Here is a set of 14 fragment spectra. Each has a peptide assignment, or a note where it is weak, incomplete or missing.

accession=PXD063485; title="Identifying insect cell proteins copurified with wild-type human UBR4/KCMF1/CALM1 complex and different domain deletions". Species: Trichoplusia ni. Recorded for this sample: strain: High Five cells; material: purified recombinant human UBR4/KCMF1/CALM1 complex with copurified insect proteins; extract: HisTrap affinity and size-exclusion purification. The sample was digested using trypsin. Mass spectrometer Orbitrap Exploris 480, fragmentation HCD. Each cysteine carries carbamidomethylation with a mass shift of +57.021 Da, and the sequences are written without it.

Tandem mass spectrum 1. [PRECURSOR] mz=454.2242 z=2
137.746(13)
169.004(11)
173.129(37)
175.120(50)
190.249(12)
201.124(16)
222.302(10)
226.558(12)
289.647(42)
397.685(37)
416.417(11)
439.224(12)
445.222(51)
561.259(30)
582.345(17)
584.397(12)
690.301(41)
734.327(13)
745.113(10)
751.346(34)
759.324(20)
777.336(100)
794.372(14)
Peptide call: no reliable match
Neutral mass: 906.434 Da

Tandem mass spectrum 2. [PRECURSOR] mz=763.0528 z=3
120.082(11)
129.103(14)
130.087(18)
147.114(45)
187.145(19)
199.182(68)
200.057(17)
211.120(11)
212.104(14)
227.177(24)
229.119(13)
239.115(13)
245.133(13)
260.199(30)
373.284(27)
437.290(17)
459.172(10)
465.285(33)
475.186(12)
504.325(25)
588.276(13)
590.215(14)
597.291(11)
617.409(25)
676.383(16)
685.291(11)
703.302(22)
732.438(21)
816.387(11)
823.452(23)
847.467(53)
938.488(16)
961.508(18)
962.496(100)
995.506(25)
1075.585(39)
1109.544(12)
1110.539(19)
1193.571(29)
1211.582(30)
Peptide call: unidentified
Neutral mass: 2286.137 Da

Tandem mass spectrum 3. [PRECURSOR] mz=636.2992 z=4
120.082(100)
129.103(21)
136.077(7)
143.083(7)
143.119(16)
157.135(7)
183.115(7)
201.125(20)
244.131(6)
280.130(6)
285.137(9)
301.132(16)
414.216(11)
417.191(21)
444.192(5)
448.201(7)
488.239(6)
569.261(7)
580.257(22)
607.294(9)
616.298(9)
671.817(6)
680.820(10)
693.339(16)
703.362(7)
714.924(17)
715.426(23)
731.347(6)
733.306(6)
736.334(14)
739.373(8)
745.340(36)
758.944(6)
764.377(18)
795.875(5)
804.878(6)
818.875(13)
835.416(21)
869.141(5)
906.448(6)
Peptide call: unassigned
Neutral mass: 2541.168 Da

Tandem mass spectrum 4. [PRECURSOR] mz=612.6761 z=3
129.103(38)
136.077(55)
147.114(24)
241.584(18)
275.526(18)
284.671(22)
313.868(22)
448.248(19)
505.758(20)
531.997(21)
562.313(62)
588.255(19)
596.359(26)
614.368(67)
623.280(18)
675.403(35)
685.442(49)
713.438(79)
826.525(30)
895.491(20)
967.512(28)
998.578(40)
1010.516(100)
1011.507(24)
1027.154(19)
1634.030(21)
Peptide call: unidentified
Neutral mass: 1835.006 Da

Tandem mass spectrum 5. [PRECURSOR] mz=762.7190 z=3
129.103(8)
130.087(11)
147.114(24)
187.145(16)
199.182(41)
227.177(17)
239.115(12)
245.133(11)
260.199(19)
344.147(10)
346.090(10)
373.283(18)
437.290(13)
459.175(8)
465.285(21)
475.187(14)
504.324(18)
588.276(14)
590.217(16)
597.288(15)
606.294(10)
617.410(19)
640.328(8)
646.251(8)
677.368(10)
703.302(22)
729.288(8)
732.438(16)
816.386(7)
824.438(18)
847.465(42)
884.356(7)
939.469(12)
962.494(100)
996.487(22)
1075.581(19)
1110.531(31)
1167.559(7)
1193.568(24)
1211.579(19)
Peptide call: no confident match
Neutral mass: 2285.135 Da

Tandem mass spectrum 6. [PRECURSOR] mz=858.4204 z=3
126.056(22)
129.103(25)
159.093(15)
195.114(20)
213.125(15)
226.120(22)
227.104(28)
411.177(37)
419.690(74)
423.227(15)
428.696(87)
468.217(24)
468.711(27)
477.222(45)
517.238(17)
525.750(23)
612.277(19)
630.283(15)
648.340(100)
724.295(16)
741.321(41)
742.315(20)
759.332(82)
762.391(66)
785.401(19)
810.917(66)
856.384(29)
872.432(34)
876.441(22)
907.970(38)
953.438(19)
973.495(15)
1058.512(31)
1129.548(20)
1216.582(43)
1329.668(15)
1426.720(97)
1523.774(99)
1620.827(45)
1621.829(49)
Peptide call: unassigned
Neutral mass: 2572.239 Da

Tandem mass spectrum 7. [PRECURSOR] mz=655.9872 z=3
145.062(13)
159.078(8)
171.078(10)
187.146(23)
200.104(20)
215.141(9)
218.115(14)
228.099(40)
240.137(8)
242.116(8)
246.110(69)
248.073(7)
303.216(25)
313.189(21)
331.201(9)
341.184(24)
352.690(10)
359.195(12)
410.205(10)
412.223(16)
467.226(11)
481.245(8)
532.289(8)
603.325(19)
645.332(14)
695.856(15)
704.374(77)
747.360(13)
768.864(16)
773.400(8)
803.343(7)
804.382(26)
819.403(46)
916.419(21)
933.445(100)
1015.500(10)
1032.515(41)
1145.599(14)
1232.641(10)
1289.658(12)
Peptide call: no reliable match
Neutral mass: 1964.940 Da

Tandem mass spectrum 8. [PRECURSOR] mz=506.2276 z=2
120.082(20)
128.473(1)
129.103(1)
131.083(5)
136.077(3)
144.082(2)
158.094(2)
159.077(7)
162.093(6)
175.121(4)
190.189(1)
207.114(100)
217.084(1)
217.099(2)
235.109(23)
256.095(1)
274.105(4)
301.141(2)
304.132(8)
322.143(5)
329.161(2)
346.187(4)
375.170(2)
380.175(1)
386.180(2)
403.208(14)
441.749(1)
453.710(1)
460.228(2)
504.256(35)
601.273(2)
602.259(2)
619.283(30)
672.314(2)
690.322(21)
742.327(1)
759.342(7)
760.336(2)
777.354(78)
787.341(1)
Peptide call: unknown
Neutral mass: 1010.441 Da

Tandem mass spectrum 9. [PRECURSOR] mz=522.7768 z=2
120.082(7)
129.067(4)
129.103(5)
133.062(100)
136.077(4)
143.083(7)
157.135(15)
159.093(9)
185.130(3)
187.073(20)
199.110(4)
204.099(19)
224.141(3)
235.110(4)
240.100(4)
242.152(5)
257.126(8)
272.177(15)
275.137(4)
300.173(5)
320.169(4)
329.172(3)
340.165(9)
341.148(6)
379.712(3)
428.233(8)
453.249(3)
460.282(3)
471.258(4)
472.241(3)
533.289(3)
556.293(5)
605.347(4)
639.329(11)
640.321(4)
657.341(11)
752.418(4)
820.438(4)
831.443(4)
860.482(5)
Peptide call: no peptide assigned
Neutral mass: 1043.539 Da

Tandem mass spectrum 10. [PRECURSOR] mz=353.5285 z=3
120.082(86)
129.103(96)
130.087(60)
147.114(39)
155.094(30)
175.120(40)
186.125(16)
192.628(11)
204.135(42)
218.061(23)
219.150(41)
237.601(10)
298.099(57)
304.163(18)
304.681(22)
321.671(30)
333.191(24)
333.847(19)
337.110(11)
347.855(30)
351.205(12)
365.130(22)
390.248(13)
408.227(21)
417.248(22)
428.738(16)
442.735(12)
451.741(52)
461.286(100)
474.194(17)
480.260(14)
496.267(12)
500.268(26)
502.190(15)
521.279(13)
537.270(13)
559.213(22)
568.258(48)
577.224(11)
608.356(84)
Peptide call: RAREELER
Reliability: 85%
Lower-ranked matches: something else (15%)
Backbone bonds with an ion: 5 of 7; Protein match: Uncharacterized abhydrolase domain-containing protein DDB_G0269086-like (LOC113499605, A0A7E5W617); Neutral mass: 1057.564 Da; Order taken from the database: A2-R3
Annotated peaks:
- 175.120: y1+
- 192.628: b3++
- 304.163: y2+
- 321.671: b5++
- 347.855: precursor-NH3+++
- 417.248: y3+
- 442.735: b7++
- 451.741: y7++
- 496.267: b4-NH3+

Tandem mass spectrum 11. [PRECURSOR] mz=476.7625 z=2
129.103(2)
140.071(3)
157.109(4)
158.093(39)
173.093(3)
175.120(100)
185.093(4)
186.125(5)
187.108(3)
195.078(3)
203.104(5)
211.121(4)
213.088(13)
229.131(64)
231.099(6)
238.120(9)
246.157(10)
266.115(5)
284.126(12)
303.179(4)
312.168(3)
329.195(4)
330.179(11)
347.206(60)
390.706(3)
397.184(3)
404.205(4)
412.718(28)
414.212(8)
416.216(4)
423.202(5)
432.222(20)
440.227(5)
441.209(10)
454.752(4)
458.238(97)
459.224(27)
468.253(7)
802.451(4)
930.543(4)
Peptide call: unidentified
Neutral mass: 951.510 Da

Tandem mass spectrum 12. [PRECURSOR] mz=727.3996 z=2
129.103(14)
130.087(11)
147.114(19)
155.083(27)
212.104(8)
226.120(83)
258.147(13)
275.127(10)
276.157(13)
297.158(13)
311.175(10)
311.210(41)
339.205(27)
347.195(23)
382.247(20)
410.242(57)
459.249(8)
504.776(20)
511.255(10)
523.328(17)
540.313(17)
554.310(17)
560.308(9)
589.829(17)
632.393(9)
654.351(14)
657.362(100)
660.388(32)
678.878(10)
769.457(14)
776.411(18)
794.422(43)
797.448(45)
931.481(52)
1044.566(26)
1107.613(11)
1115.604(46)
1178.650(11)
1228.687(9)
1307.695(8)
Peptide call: no confident match
Neutral mass: 1452.785 Da

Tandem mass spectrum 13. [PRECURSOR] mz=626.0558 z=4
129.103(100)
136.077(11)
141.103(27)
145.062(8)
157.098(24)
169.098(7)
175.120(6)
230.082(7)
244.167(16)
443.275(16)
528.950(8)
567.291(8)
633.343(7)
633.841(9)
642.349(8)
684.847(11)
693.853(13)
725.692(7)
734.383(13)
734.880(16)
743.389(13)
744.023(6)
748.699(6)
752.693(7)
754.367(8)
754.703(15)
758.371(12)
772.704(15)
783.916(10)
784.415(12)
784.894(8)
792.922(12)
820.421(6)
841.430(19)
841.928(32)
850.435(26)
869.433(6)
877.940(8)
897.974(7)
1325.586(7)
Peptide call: unknown
Neutral mass: 2500.194 Da

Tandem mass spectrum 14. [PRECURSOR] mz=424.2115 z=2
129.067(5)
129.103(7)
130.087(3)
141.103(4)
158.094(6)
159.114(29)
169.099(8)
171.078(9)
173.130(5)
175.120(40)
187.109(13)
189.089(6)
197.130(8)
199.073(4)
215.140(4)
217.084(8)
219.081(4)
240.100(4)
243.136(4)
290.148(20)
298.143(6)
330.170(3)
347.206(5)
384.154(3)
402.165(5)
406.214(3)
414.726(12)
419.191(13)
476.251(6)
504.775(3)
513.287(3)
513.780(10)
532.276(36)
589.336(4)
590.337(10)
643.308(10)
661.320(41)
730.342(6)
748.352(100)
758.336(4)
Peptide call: VSELEDR
Reliability: 98%
Lower-ranked matches: none
Backbone bonds with an ion: 6 of 6; Protein match: Liprin-alpha-1 isoform X1 (LOC113500255, A0A7E5W8E7); Neutral mass: 846.408 Da; Order taken from the database: none
Annotated peaks:
- 158.094: y1-NH3+
- 159.114: a2+
- 169.099: b2-H2O+
- 175.120: y1+
- 187.109: b2+
- 189.089: int SE-CO
- 199.073: int SE-H2O
- 215.140: int EL-CO
- 217.084: int SE
- 243.136: int EL
- 290.148: y2+
- 298.143: b3-H2O+
- 330.170: int SEL
- 402.165: y3-NH3+
- 419.191: y3+
- 532.276: y4+
- 643.308: y5-H2O+
- 661.320: y5+
- 730.342: y6-H2O+
- 748.352: y6+